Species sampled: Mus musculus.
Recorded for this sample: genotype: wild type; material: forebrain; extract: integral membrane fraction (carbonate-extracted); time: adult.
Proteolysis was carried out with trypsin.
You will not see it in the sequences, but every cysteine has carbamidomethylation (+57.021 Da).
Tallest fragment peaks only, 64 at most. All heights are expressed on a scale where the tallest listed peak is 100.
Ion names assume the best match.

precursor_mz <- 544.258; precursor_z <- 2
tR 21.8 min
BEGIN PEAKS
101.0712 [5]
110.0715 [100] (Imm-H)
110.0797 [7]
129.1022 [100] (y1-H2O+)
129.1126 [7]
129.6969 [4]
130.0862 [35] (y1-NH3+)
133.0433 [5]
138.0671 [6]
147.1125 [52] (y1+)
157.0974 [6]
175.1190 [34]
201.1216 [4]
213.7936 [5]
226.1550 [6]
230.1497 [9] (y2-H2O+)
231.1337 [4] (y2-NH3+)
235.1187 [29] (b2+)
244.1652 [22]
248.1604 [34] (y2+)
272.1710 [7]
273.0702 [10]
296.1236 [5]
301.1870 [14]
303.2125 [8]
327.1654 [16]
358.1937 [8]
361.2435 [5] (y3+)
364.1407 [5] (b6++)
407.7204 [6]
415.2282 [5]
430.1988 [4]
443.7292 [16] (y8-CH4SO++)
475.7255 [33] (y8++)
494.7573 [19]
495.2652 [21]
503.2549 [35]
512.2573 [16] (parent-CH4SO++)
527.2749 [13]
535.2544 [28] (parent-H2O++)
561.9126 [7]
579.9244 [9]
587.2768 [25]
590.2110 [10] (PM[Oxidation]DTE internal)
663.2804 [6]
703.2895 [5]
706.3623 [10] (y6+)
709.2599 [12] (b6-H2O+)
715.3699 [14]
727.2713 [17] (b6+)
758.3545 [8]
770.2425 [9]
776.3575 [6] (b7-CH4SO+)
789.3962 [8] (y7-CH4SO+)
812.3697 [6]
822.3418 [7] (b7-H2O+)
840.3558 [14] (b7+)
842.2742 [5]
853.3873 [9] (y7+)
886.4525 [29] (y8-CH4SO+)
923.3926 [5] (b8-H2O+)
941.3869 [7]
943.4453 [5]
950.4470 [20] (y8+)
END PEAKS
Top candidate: HPM[Oxidation]DTEITK, 99%
Mods: oxidation on M3; Explained intensity: 61%; Cleavages seen: 6 of 8; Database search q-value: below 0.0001; Taxon: Mus musculus; Observed mass: 1086.501 Da